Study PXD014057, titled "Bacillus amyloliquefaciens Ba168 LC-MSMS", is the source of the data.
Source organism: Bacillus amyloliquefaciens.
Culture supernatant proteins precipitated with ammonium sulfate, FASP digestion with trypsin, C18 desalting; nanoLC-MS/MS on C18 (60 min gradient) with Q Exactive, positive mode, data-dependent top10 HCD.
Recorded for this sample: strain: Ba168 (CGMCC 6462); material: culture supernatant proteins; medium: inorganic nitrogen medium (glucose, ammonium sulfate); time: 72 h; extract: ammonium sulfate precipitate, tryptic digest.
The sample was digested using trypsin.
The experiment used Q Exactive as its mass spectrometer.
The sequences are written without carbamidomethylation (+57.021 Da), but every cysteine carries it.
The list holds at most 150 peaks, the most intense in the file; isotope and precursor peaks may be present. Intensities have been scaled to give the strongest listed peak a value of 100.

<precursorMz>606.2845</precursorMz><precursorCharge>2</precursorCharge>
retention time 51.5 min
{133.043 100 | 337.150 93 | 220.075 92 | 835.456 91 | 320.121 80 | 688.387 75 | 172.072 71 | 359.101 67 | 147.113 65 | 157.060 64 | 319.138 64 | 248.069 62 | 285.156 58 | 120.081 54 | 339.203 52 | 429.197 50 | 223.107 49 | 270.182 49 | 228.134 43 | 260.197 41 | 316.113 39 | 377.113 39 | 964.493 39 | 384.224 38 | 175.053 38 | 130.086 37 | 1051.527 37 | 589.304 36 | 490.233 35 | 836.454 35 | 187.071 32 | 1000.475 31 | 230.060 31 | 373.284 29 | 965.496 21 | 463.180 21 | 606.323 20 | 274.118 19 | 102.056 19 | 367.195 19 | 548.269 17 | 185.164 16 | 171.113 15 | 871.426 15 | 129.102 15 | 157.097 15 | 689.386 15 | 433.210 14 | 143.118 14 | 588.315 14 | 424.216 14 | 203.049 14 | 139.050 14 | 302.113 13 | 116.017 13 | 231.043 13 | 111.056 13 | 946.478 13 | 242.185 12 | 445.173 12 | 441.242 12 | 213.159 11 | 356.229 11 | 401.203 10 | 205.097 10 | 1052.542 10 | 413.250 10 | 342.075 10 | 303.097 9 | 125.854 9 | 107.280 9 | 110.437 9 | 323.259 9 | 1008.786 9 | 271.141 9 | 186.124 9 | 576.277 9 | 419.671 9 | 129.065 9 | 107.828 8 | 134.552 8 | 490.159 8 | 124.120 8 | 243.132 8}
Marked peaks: a1 (133.043); a2 (220.075); y7 (835.456); y6 (688.387); b3-H2O (359.101); y1 (147.113); b2 (248.069); Imm-F (120.081); internal GEEL (429.197); y2 (260.197); internal GEE (316.113); b3 (377.113); y8 (964.493); y1-NH3 (130.086); y9 (1051.527); y7 iso1 (836.454); b2-H2O (230.060); y3 (373.284); y8 iso1 (965.496); internal EFGE (463.180); Imm-E (102.056); y1-H2O (129.102); y6 iso1 (689.386); y8-H2O (946.478); y2-H2O (242.185)
ID: CSEFGEELIK
Conf.: very high
Mods: only the fixed ones
Formula: C52H82N12O19S
Error: +0.4 ppm
Explained intensity: 45%
Bonds covered: 7 of 9
Residues whose order the peaks leave open: G5-E7